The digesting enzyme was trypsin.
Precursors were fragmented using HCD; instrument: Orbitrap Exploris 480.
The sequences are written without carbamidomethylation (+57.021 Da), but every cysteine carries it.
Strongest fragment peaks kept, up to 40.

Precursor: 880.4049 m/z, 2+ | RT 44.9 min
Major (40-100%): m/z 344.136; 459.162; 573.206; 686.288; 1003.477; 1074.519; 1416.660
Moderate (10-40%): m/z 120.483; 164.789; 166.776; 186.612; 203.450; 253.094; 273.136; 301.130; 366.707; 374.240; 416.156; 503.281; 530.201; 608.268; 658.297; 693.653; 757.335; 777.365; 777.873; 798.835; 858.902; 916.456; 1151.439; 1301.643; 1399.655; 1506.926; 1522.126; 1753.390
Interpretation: [+43.0058]-YHDNIASNNNAENLK, probability 90%
PTMs: carbamylation on the N-terminus; Calculated mass: 1758.7921 Da; Measured neutral mass: 1758.795 Da; Stretches of unproven order: N8-A11, N13-K15
Peak identities: y10 (1074.519) | b4 (573.206) | y13 (1416.660) | b2 (344.136) | y9 (1003.477) | b5 (686.288) | b3 (459.162) | y14^2+i (777.873) | y12 (1301.643) | y3 (374.240) | a5 (658.297) | int HD (253.094) | y4 (503.281) | y8 (916.456) | y13-NH3 (1399.655) | y14^2 (777.365) | b14-NH3^2 (798.835)